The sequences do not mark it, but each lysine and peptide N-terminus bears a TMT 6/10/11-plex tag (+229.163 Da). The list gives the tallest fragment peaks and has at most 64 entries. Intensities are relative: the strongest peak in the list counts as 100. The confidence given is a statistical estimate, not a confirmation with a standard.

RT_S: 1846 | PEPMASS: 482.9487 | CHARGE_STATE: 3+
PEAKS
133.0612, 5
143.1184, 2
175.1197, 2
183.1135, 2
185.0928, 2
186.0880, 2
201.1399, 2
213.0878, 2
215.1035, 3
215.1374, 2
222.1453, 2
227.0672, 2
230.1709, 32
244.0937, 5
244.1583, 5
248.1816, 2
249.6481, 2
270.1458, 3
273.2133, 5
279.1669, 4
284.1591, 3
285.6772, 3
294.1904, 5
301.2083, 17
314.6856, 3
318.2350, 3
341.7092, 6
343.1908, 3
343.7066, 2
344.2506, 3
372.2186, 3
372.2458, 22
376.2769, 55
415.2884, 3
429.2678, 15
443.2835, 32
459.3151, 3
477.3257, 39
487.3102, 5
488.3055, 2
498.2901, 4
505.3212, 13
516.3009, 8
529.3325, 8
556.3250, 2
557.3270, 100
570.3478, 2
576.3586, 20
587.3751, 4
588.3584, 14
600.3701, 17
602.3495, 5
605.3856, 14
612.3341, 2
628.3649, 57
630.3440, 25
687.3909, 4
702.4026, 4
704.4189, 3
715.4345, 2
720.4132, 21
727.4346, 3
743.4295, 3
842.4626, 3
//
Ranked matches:
1. AAANAVDQTK | 99%
Precursor mass error: -0.1 ppm
Share of listed intensity explained: 72%
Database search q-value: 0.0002
Fragment ions: 557.33 (b4), 628.36 (b5), 376.28 (y1), 477.33 (y2), 443.28 (b3), 230.17 (tag ion), 372.25 (b2), 720.41 (y4), 600.37 (a5), 301.21 (b1), 605.39 (y3), 588.36 (y3-NH3), 529.33 (a4), 294.19 (y3-H2O 2+), 244.09 (internal DQ), 273.21 (a1), 702.40 (y4-H2O), 587.38 (y3-H2O), 727.43 (b6), 842.46 (b7), 459.32 (y2-H2O), 415.29 (a3), 344.25 (a2), 215.10 (internal VD), 186.09 (internal AN)

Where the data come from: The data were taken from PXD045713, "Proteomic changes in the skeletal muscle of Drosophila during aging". The sample was prepared from Drosophila melanogaster. Sample conditions: run type: fraction series; strain: w1118; material: thorax (skeletal muscle), male; mixed conditions: age 1 week and 8 weeks; fraction: 12. Protease used: trypsin. Instrument = Orbitrap Fusion; fragmentation = HCD.